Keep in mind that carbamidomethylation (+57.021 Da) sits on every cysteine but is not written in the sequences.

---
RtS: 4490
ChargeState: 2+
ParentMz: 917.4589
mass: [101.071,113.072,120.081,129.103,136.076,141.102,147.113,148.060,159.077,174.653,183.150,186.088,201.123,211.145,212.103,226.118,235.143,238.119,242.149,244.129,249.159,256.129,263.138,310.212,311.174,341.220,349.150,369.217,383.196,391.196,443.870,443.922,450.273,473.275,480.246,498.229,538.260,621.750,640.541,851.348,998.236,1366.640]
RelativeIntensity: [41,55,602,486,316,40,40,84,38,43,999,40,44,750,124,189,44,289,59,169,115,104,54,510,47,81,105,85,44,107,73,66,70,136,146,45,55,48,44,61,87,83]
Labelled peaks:
ion	m/z
y1 +E	148.060
y4 +KFG	480.246
y11	1366.640
b2 +GT	159.077
b3 +P	256.129
b4 +I	369.217
b3-18	238.119
b5-18	450.273
a4	341.220
int. PIV	310.212
int. QGY	349.150
int. FDK	391.196
int. PIVY	473.275
Imm-Q	101.071
Imm-F	120.081
Imm-Y	136.076
Ranking:
#1 GTPIVYIQGYFDKFGE (very likely, 90%)
Modified residues: none
Chemical formula: C88H124N18O25
Calculated monoisotopic mass: 1832.8985 Da
Error: +2.6 ppm
Explained intensity: 42%
Cleavages seen: 6 of 15
Observed mass: 1832.903 Da

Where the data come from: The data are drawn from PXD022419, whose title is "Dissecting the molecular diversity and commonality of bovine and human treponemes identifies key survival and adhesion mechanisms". Conditions of this sample: material: cell pellet. Proteolytic enzyme: trypsin. MS/MS acquired on Q Exactive.